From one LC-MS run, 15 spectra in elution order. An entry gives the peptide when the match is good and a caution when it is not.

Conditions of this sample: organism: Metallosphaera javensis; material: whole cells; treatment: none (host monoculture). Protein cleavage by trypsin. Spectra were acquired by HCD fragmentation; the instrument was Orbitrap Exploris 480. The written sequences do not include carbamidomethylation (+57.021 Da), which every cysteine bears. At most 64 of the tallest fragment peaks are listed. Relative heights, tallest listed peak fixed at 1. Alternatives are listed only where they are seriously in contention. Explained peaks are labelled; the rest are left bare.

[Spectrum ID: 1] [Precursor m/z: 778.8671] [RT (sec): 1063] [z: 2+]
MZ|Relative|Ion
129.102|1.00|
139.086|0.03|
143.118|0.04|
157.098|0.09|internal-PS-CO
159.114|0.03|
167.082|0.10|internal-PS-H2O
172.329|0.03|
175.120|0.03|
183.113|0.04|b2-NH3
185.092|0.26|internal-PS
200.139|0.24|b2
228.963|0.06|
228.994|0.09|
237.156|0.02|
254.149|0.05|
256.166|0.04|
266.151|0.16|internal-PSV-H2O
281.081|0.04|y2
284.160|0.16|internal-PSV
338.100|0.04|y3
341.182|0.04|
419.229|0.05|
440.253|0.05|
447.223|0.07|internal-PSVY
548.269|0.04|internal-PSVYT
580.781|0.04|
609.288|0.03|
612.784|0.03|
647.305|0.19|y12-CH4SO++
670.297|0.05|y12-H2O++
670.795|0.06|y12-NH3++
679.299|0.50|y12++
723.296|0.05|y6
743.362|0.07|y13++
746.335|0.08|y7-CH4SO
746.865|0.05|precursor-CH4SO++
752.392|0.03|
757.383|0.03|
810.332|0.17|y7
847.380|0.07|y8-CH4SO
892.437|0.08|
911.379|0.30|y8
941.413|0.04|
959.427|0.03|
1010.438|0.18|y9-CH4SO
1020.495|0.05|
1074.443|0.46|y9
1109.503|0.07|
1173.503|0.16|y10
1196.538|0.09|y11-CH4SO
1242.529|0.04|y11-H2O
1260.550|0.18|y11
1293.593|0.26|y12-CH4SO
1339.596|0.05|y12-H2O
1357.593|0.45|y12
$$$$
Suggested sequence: AKPSVYTSK[Methyl]DQGM[Oxidation]D
Conf.: 0.55
Other possibilities: AKPSVYTSKD[Methyl]QGM[Oxidation]D, 0.35
Precursor neutral mass: 1555.720 Da

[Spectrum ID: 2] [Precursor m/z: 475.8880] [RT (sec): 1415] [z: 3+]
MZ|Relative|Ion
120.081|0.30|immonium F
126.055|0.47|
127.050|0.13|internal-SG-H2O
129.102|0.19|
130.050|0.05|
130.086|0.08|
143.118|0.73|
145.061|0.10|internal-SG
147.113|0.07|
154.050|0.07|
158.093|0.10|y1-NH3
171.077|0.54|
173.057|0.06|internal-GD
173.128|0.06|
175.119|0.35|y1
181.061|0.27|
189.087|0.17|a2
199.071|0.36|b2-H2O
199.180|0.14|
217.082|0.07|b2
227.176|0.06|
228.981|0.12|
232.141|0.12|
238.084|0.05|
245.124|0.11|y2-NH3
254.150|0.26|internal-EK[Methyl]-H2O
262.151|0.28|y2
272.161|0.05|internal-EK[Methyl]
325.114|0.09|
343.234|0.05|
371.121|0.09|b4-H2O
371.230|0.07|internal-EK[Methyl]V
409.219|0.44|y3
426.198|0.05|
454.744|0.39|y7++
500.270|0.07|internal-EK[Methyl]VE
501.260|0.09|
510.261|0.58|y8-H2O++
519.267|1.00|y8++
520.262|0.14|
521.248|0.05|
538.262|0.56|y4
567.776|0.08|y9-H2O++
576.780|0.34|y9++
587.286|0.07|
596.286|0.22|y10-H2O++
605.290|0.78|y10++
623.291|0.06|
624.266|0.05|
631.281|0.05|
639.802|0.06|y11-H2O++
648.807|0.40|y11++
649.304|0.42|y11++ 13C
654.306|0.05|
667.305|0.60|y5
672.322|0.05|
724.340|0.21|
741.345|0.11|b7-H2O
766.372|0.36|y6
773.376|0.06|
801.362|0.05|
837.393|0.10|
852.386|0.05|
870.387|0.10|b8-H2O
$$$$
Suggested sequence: ESGDEK[Methyl]VEEFSR
Conf.: 0.85
Formula: C59H92N16O25 | Monoisotopic mass: 1424.6420 Da | Explained intensity: 68% | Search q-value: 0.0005 | Precursor neutral mass: 1424.642 Da

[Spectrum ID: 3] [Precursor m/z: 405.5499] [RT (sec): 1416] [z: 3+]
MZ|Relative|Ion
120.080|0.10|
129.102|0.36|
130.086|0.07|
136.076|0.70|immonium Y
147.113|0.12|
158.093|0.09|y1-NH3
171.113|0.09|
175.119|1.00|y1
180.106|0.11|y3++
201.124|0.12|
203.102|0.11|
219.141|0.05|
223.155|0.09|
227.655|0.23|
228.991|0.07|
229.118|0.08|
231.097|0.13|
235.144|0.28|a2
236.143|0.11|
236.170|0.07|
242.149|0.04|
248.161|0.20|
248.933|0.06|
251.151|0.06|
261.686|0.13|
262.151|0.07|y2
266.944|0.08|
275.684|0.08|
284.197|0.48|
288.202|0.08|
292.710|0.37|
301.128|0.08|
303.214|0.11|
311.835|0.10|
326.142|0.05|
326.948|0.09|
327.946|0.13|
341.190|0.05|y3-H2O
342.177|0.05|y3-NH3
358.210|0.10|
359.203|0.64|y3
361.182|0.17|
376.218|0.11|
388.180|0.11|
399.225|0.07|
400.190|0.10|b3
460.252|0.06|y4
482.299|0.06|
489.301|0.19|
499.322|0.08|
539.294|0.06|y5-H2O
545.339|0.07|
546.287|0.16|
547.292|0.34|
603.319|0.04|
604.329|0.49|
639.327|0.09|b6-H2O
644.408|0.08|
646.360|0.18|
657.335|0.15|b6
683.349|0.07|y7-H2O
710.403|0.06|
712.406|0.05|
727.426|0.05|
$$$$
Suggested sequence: VYHIGSPTPSR picked at isotope +1
Conf.: 0.99
Formula: C54H84N16O16 | Monoisotopic mass: 1212.6251 Da | Explained intensity: 35% | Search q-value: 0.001 | Precursor neutral mass: 1213.628 Da (M+1 peak)

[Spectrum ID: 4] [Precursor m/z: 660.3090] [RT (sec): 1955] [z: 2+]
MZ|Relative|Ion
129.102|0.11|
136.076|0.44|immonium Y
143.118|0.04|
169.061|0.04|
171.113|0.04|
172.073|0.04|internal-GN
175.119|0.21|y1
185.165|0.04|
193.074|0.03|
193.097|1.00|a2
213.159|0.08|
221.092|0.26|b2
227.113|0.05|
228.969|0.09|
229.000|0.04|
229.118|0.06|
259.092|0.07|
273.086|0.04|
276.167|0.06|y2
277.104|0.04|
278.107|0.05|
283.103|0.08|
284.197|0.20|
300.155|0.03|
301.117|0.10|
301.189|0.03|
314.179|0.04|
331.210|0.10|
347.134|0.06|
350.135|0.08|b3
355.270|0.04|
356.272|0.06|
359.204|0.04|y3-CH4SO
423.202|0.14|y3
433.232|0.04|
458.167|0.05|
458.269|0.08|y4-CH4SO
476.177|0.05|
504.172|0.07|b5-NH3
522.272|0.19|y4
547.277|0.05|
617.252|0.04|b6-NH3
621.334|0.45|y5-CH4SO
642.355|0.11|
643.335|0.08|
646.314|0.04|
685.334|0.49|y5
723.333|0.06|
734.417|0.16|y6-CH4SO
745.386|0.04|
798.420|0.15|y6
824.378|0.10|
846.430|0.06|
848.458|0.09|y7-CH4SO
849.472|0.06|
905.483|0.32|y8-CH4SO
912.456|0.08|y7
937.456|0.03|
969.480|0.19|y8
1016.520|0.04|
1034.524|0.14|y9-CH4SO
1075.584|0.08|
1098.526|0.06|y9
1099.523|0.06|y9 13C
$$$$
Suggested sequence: GYEGNIYVM[Oxidation]TR picked at isotope +1
Conf.: 0.99
Formula: C57H87N15O19S | Monoisotopic mass: 1317.6023 Da | Explained intensity: 66% | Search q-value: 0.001 | Precursor neutral mass: 1318.603 Da (M+1 peak)

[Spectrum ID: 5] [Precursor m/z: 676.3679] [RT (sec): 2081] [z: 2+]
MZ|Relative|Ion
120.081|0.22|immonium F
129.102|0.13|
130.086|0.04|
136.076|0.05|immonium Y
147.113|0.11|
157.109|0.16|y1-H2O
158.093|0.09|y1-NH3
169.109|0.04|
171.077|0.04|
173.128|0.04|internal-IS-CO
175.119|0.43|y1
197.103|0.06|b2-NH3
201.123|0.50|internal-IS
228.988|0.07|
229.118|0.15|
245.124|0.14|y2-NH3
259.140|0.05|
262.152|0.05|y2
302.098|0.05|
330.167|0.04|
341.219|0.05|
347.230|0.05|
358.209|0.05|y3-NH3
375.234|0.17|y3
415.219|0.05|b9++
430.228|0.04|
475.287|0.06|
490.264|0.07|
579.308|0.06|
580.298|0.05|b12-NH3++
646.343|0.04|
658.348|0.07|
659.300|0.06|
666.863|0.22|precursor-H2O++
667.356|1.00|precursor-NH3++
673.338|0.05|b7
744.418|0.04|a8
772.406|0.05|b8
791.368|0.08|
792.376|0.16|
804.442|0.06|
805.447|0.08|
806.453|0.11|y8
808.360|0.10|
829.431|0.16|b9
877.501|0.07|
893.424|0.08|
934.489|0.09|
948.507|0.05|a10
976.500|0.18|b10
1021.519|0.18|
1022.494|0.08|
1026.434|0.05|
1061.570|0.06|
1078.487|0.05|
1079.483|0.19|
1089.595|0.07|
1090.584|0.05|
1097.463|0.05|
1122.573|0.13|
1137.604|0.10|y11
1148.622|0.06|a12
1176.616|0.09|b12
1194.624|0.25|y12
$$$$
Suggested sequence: RGPYAGAVGFISR picked at isotope +1
Conf.: 0.99
Formula: C61H95N19O16 | Monoisotopic mass: 1349.7204 Da | Explained intensity: 60% | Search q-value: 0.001 | Precursor neutral mass: 1350.721 Da (M+1 peak)

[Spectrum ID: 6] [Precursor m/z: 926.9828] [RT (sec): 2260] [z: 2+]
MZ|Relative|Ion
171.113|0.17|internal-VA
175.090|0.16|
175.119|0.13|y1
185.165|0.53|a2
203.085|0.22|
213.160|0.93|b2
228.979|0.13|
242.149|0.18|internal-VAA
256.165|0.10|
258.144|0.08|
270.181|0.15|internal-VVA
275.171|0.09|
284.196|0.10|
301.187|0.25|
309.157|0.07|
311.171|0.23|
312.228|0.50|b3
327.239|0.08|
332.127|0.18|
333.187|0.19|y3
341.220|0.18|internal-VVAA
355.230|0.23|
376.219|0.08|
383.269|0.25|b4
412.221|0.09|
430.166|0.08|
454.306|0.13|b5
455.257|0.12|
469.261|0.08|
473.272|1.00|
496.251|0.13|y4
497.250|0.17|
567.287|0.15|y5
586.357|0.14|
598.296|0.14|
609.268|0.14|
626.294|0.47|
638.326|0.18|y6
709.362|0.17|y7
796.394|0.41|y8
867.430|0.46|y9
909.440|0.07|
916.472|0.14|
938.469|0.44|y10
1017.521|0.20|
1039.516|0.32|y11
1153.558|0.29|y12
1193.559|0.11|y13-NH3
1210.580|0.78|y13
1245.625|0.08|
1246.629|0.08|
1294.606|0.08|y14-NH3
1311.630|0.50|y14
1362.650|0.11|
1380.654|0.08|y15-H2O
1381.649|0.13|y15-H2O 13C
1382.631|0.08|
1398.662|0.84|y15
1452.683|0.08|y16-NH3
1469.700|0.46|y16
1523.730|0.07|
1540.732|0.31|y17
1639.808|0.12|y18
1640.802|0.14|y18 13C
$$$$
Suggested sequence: IVVAASTGNTAASAAAYSAR picked at isotope +1
Conf.: 0.99
Formula: C78H130N24O28 | Monoisotopic mass: 1850.9486 Da | Explained intensity: 65% | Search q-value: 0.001 | Precursor neutral mass: 1851.951 Da (M+1 peak)

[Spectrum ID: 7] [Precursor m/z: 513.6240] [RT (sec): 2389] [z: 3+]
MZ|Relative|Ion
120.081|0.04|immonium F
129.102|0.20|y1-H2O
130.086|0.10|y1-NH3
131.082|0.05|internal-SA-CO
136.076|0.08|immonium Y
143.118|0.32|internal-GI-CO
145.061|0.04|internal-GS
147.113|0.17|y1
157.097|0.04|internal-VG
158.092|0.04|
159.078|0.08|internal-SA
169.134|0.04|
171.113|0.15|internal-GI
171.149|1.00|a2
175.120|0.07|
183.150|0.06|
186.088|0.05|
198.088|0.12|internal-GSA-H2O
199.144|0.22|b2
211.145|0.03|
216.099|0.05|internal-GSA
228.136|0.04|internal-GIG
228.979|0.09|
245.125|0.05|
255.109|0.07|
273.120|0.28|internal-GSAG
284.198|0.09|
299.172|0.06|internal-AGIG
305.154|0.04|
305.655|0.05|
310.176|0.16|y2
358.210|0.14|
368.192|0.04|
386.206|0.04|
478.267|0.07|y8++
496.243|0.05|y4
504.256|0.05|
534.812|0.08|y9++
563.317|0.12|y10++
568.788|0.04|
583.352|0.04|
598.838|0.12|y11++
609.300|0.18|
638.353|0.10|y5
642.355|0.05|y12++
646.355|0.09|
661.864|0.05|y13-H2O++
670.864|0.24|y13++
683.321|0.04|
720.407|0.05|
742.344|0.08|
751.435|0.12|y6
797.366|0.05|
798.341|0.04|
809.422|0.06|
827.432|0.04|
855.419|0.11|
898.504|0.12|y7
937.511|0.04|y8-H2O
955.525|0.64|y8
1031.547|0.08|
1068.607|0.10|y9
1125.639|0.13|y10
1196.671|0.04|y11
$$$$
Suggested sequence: VVGSAGIGFIK[Methyl]GEYK
Conf.: 0.90
Formula: C72H115N17O20 | Monoisotopic mass: 1537.8504 Da | Explained intensity: 74% | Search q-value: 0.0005 | Precursor neutral mass: 1537.850 Da

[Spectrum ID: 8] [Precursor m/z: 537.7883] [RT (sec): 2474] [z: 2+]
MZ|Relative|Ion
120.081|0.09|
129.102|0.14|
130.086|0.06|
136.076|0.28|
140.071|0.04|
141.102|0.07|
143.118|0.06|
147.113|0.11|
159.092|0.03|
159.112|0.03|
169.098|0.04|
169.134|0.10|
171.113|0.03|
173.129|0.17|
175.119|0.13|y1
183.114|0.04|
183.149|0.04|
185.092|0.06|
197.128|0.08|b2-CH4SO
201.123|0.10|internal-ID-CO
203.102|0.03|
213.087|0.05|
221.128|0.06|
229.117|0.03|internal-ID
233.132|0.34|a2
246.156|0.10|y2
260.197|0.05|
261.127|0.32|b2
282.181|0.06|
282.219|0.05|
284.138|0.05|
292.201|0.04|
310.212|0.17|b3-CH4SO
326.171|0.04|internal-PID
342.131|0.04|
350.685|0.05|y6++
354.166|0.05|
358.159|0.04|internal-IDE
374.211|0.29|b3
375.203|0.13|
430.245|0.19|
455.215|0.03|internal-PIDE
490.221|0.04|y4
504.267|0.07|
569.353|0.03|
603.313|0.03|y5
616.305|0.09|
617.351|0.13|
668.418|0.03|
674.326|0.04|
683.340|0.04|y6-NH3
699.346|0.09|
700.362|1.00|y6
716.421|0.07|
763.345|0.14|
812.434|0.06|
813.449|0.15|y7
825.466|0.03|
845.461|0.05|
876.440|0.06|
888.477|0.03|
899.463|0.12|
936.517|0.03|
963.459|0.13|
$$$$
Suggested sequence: M[Oxidation]LIPIDEAR picked at isotope +1
Conf.: 0.99
Formula: C46H80N12O15S | Monoisotopic mass: 1072.5587 Da | Explained intensity: 47% | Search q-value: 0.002 | Precursor neutral mass: 1073.562 Da (M+1 peak)

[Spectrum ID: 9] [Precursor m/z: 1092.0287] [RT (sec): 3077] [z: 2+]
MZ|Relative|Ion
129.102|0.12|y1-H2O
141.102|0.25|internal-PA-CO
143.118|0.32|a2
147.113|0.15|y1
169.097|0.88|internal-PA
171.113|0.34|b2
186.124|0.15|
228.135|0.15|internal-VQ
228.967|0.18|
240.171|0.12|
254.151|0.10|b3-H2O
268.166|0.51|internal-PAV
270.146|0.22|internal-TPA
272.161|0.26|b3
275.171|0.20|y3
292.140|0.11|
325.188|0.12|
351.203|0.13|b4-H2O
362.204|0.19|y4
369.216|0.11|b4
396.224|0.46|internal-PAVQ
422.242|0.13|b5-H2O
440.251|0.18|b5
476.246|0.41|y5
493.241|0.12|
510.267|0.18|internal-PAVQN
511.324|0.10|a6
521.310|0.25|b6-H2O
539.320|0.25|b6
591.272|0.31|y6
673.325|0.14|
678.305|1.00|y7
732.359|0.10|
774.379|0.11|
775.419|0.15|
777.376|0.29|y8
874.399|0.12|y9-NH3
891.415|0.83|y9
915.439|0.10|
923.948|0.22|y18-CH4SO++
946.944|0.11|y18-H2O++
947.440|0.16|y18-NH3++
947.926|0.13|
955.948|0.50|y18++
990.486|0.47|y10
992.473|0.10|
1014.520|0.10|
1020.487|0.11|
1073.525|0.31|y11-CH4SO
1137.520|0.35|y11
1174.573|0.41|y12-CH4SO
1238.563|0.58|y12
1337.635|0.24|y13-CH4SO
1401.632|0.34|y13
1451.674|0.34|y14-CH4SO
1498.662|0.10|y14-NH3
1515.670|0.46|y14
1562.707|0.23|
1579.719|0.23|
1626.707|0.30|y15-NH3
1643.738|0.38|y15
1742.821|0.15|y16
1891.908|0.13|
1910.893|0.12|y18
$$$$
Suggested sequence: GLTPAVQNYTM[Oxidation]VNVSDNSGAK picked at isotope +1
Conf.: 0.99
Formula: C91H148N26O34S | Monoisotopic mass: 2181.0372 Da | Explained intensity: 85% | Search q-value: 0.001 | Precursor neutral mass: 2182.043 Da (M+1 peak)

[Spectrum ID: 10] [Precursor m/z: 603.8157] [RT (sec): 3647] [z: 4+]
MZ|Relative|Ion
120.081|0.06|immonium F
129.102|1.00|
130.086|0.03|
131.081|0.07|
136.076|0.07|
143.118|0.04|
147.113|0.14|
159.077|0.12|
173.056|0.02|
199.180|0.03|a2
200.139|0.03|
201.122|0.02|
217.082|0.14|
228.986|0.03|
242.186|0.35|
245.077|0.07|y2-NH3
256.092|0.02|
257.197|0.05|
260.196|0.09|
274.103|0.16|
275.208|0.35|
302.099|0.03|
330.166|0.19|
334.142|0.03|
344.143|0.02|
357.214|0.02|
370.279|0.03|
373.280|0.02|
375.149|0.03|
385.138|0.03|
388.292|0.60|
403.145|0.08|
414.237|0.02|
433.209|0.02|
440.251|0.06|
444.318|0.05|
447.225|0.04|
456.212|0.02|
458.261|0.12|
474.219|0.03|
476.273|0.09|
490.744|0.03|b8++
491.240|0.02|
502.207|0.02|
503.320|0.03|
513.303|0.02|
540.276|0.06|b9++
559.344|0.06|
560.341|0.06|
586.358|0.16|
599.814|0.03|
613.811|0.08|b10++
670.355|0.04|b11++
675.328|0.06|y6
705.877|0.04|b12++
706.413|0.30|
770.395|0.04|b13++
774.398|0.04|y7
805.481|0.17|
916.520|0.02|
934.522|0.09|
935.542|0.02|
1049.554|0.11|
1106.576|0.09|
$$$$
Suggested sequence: ILEDTRHDVFLAEVVGK[Methyl]VDQD
Conf.: 0.25
Other possibilities: ILEDTRHDVFLAEVVGKVD[Methyl]QD, 0.15
Precursor neutral mass: 2411.234 Da

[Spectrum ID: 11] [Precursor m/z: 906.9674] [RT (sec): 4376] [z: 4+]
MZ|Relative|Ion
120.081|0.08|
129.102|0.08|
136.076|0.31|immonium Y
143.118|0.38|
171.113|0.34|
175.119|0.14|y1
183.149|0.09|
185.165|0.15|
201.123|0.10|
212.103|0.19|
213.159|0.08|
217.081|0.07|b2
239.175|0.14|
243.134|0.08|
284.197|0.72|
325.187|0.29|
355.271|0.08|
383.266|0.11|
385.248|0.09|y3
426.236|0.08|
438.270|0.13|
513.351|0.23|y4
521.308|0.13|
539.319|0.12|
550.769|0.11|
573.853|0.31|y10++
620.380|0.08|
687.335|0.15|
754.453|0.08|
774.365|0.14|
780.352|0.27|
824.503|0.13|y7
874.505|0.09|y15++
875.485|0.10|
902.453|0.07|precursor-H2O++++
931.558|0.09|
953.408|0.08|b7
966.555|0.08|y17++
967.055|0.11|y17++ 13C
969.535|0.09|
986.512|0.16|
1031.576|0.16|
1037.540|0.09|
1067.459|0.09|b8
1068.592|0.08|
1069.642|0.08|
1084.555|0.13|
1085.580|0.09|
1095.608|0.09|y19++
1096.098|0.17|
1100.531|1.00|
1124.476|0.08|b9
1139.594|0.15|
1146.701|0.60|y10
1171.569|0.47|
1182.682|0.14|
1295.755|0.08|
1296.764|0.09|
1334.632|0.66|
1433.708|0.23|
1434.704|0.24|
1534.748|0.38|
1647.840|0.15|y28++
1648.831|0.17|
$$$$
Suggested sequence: SENMK[Methyl]WYNGPTLEEALDMLEIPPKPVDKPLR
Conf.: 0.35
Precursor neutral mass: 3623.840 Da

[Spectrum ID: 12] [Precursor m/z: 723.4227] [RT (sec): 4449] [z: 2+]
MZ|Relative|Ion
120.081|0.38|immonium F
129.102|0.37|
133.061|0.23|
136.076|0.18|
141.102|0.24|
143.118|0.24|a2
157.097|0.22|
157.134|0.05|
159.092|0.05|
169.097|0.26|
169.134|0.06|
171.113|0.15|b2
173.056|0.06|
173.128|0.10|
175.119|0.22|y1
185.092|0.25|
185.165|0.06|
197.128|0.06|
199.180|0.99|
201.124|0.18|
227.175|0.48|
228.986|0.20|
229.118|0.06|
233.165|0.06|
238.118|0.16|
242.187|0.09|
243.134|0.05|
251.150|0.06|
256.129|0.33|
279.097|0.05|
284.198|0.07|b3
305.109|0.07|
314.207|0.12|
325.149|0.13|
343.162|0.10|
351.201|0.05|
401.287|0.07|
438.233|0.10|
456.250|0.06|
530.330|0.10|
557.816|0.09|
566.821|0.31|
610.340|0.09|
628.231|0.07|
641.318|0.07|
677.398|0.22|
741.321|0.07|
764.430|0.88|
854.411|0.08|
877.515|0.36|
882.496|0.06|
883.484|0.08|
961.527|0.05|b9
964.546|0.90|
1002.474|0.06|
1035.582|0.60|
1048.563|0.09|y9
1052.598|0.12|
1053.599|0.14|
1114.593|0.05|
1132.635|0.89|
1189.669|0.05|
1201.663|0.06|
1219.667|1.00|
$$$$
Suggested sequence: LGILSACFVLPVR picked at isotope +1
Conf.: 0.40
Precursor neutral mass: 1444.831 Da (M+1 peak)

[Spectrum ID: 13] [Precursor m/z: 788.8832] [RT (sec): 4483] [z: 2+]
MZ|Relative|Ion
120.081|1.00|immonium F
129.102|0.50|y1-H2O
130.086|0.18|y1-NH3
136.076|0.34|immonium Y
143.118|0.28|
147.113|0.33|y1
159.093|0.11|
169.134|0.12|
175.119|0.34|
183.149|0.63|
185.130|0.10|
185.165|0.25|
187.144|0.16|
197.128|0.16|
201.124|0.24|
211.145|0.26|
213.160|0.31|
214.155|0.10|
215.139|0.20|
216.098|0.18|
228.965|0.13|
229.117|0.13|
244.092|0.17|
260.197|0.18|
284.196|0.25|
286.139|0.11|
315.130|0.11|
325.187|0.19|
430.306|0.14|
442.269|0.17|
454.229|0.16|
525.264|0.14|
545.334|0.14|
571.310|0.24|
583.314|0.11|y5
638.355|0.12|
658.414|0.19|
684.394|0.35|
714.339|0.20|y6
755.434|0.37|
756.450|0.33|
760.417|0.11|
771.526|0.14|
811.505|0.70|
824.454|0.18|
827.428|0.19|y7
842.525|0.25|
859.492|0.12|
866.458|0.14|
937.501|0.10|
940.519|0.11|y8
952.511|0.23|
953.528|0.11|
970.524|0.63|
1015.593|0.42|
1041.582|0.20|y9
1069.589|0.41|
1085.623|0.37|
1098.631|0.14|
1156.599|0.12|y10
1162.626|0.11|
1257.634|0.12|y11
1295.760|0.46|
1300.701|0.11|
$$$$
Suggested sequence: N[Deamidated]GFTDTLIMSYSVK
Conf.: 0.90
Formula: C70H109N15O24S | Monoisotopic mass: 1575.7491 Da | Explained intensity: 22% | Precursor neutral mass: 1575.752 Da

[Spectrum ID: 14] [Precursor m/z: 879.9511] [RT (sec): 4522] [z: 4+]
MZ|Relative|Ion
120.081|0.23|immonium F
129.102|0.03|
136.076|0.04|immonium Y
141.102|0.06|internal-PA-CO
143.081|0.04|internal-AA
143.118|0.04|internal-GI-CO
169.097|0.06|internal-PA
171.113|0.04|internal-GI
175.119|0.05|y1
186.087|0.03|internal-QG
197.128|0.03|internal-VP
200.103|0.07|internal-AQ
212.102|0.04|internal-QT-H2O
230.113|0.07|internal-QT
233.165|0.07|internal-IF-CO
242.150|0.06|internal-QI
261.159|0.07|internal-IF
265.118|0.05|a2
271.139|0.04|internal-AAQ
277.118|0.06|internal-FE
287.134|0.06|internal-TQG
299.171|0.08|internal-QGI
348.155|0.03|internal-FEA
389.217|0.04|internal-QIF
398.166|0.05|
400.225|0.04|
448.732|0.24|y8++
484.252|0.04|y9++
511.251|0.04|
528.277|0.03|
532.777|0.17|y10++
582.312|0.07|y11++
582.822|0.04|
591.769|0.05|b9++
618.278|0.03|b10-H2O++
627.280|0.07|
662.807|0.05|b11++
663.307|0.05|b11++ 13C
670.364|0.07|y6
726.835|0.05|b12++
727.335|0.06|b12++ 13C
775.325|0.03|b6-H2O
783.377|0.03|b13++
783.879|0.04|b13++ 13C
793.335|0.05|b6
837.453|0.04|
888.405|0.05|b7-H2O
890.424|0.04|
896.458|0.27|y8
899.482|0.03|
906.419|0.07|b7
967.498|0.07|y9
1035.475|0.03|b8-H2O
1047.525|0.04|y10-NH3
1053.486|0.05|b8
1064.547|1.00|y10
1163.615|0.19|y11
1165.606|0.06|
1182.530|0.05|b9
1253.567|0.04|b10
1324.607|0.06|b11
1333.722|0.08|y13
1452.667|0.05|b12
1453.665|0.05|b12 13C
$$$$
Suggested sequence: EYNEKEIFEAAQIFLQTQGIVPAPESSHAIR picked at isotope +1
Conf.: 0.98
Formula: C158H243N41O50 | Monoisotopic mass: 3514.7732 Da | Explained intensity: 91% | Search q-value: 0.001 | Precursor neutral mass: 3515.775 Da (M+1 peak)

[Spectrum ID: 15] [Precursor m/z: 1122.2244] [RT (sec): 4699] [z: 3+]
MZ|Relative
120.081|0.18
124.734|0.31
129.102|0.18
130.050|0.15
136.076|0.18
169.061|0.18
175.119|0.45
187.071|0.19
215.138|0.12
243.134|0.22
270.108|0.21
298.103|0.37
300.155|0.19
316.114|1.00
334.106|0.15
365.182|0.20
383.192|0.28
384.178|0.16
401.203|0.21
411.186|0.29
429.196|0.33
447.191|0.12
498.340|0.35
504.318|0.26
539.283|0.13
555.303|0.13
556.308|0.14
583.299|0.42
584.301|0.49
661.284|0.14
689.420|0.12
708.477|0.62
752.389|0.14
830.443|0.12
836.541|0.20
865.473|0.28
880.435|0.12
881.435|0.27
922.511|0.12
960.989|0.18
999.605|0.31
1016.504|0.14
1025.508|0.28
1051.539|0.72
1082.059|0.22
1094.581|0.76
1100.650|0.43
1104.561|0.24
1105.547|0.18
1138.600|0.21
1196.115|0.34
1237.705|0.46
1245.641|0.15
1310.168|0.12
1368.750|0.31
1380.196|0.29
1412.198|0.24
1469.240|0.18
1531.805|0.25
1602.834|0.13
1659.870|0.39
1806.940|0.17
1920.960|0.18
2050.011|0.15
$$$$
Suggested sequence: no reliable match
Precursor neutral mass: 3363.651 Da